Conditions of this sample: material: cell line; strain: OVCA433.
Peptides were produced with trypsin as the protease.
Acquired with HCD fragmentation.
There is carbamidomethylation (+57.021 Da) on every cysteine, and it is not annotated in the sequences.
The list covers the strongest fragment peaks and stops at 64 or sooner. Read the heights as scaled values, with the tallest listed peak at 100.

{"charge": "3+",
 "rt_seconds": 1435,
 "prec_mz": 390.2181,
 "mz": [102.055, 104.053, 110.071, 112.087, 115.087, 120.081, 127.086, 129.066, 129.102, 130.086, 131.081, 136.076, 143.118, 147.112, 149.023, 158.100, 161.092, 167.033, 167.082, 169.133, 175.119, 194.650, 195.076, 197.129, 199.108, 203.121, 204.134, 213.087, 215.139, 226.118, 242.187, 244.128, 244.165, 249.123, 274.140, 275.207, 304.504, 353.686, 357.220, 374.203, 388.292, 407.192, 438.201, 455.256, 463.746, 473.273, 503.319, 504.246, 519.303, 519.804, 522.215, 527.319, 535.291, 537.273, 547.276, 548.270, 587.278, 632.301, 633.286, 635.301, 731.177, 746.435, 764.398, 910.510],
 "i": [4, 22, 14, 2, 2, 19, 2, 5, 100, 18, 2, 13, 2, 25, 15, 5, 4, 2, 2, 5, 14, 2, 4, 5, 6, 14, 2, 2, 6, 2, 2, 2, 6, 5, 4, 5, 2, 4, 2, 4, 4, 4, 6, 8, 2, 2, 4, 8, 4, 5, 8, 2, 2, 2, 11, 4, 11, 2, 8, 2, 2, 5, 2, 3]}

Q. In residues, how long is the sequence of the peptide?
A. Peptide length = 9 residues.

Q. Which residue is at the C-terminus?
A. That is lysine (K).

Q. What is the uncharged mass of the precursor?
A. Mass (neutral) 1167.632 Da, computed as (m/z − 1.00728) × 3.

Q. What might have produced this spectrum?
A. MKYDKDIKK (0.99)

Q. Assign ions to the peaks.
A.
- immonium M, 104.053
- y1-H2O, 129.102
- y1-NH3, 130.086
- immonium Y, 136.076
- y1, 147.112
- y3²⁺, 194.650
- y2, 275.207
- y3, 388.292
- int. KYD, 407.192
- y7²⁺, 455.256
- y4, 503.319
- y8²⁺, 519.303
- y8²⁺+i, 519.804
- int. YDKD, 522.215
- int. KYDK, 535.291
- y6, 746.435

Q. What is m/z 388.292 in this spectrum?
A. Ion y3 is the peak at m/z 388.292: the last 3 residues (IKK), charge 1+.

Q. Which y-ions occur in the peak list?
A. y1, y2, y3, y4, y6, y7 and y8.

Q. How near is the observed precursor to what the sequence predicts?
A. That is an error of +0.2 ppm, since the calculated m/z is 390.2180.